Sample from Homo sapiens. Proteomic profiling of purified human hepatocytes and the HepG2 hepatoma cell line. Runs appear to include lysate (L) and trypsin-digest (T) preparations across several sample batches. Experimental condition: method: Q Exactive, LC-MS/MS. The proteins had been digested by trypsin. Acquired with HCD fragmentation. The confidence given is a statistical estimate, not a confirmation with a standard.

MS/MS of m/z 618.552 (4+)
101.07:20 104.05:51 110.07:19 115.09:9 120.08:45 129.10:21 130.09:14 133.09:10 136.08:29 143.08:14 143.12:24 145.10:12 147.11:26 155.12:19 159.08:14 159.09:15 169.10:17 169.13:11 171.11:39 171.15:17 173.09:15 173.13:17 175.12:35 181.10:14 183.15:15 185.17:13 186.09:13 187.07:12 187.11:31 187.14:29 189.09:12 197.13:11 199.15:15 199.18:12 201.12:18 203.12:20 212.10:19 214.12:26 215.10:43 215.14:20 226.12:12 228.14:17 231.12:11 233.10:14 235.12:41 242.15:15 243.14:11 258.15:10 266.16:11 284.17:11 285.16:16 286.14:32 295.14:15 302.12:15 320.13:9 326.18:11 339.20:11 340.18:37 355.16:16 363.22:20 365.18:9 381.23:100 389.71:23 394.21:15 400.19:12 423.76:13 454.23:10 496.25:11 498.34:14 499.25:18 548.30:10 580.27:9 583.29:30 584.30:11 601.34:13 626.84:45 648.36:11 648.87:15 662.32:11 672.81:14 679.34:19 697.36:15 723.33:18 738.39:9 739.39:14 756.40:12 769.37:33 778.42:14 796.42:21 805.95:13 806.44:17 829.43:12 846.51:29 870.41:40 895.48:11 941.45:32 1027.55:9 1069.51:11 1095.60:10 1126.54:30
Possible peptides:
* VN[Deamidated]AVNPTVVMTSMGQATWSDPHK - medium, 80%
* VNAVN[Deamidated]PTVVMTSMGQATWSDPHK - very low, 20%
The doubt is over which residue is modified.
Protein: L-xylulose reductase (DCXR, Q7Z4W1) | Protein's organism: Homo sapiens
Labelled peaks for the first candidate:
| m/z | ion |
|---|---|
| 147.11 | y1 |
| 284.17 | y2 |
| 381.23 | y3 |
| 496.25 | y4 |
| 583.29 | y5 |
| 769.37 | y6 |
| 870.41 | y7 |
| 941.45 | y8 |
| 1069.51 | y9 |
| 1126.54 | y10 |
| 672.81 | y12++ |
| 723.33 | y13++ |
| 215.10 | b2 |
| 286.14 | b3 |
| 499.25 | b5 |
| 697.36 | b7 |
| 796.42 | b8 |
| 129.10 | y1-H2O |
| 130.09 | y1-NH3 |
| 266.16 | y2-H2O |
| 363.22 | y3-H2O |
| 679.34 | b7-H2O |
| 778.42 | b8-H2O |
| 187.11 | a2 |
| 258.15 | a3 |
| 285.16 | AVN internal |
| 302.12 | MTS-H2O internal |
| 320.13 | MTS internal |
| 400.19 | N[Deamidated]AVN internal |
| 101.07 | imm Q |
| 104.05 | imm M |
| 110.07 | imm H |
| 159.09 | imm W |